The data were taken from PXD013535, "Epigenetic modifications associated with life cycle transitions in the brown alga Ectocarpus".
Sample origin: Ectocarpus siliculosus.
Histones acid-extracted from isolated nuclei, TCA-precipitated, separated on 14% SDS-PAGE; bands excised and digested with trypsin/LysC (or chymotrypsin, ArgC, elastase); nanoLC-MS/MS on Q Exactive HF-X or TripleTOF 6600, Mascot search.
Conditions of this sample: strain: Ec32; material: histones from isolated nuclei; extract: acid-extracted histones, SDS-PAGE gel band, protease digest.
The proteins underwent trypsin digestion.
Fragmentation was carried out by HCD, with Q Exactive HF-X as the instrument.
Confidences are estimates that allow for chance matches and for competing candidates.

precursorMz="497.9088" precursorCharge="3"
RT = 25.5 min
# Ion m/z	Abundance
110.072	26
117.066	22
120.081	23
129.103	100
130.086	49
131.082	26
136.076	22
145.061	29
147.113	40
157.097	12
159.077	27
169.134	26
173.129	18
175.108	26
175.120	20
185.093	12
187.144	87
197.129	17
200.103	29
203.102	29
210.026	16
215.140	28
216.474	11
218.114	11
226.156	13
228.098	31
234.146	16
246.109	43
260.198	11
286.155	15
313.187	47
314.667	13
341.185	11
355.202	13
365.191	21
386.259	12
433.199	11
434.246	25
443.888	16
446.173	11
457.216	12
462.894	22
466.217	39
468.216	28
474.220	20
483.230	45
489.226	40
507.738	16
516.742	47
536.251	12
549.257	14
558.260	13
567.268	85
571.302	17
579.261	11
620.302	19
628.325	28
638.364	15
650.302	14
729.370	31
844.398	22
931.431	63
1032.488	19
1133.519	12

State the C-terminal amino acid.
Lysine, i.e. K.

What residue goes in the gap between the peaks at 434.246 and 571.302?
gap=137.056; residue=histidine (H); residue mass=137.059

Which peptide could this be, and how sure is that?
1) SGTITTSDTGHC[Propionamide]IK: very likely, 90%

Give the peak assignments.
ion	m/z
y(1)-H2O	129.103
internal TI-CO	187.144
y(10) 2+	567.268
y(8)	931.431
y(1)-NH3	130.086
y(9) 2+	516.742
b(3)	246.109
y(1)	147.113
y(8) 2+	466.217
y(6)	729.370
b(3)-H2O	228.098
b(2)	145.061
internal TT	203.102
y(5)	628.325
internal TI	215.140
internal GT	159.077
internal GT-CO	131.082
imm. H	110.072
internal TT-CO	175.108
y(3)	434.246
y(7)	844.398
a(2)	117.066
y(6) 2+	365.191
y(9)	1032.488
y(4)	571.302
internal TI-H2O	197.129
y(9)-H2O 2+	507.738
y(4) 2+	286.155
y(5) 2+	314.667
y(10)-H2O 2+	558.260
internal TT-H2O	185.093
y(8)-H2O 2+	457.216
y(10)	1133.519
y(2)	260.198
b(4)-H2O	341.185
a(3)	218.114

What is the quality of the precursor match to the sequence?
The theoretical m/z is 497.9084, which gives an error of +0.7 ppm.

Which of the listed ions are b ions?
b2 and b3.

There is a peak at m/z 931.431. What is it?
The peak at m/z 931.431 is the ion y(8), which here means the last 8 residues (SDTGHCIK), charge 1+.

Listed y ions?
y1, y2, y3, y4, y5, y6, y7, y8, y9 and y10.